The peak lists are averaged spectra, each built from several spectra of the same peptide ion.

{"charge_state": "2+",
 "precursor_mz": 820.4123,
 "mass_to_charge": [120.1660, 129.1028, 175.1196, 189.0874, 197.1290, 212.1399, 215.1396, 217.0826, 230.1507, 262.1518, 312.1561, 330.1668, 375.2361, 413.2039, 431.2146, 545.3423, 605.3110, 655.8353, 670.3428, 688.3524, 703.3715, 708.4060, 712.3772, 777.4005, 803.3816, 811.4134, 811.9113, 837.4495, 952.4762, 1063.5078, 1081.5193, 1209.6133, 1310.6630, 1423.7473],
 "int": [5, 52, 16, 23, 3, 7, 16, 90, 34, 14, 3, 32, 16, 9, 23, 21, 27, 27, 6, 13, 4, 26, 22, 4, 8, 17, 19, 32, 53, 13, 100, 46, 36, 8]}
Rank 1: SELTKEDEYGIISR (99%)
Backbone bonds with an ion: 11 of 13 | Order taken from the database: S1-E2, G10-I11
Ions assigned:
y1: 175.1196
y2: 262.1518
y3: 375.2361
y5: 545.3423
y6: 708.4060
y7: 837.4495
y8: 952.4762
y9: 1081.5193
y10: 1209.6133
y10^2: 605.3110
y11: 1310.6630
y11^2: 655.8353
y12: 1423.7473
y12^2: 712.3772
b2: 217.0826
b3: 330.1668
b4: 431.2146
b6: 688.3524
b7: 803.3816
y9-H2O: 1063.5078
y12-H2O^2: 703.3715
b3-H2O: 312.1561
b4-H2O: 413.2039
b6-H2O: 670.3428
a2: 189.0874
precursor-H2O^2: 811.4134
internal LT-H2O: 197.1290
internal TK-H2O: 212.1399
internal LT: 215.1396
internal TK: 230.1507
precursor-H2O^2 13C: 811.9113

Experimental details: The sample was taken from Escherichia coli. The technique used to fragment the peptides was HCD.